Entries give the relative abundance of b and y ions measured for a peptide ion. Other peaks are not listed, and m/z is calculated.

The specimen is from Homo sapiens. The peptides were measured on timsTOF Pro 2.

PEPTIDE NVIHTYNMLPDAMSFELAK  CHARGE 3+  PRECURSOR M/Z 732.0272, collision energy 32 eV
327.203	20	b3
413.212	54	y7++
421.711	57	b7++
460.277	48	y4
464.262	40	b4
487.232	61	b8++
554.771	43	y10++
565.309	12	b5
607.345	40	y5
611.313	42	y11++
694.377	44	y6
728.373	20	b6
825.417	29	y7
842.416	100	b7
896.455	46	y8
973.456	79	b8
1011.482	12	y9
1086.540	27	b9
1108.534	62	y10

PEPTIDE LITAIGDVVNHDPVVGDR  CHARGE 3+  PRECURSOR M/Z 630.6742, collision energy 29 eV
328.223	100	b3
446.236	11	y4
512.344	99	b5
545.304	10	y5
642.357	63	y6
689.839	95	y13++
746.381	79	y14++
757.384	24	y7
832.424	90	y16++
894.443	31	y8

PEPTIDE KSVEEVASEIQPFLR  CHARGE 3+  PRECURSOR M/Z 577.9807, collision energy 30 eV
372.200	62	b7++
435.271	81	y3
532.324	100	y4
573.288	41	b5
660.383	94	y5
672.356	78	b6
743.393	60	b7
773.467	38	y6
830.425	20	b8
902.509	31	y7
959.468	20	b9
989.541	29	y8
1060.579	36	y9
1072.552	50	b10

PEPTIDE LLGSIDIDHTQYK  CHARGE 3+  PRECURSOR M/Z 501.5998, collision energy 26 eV
227.175	9	b2
310.176	8	y2
338.674	6	y5++
438.235	8	y3
452.730	13	y7++
484.313	8	b5
510.243	17	y8++
539.282	19	y4
566.785	28	y9++
610.301	17	y10++
638.812	100	y11++
676.341	16	y5
695.354	50	y12++
791.368	23	y6
904.452	6	y7
1019.479	33	y8
1132.563	3	y9
1219.595	1	y10
1276.617	4	y11

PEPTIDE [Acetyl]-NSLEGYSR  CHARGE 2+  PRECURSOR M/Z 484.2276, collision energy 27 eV
262.151	73	y2
357.177	34	b3
425.214	81	y3
611.278	41	y5
724.362	100	y6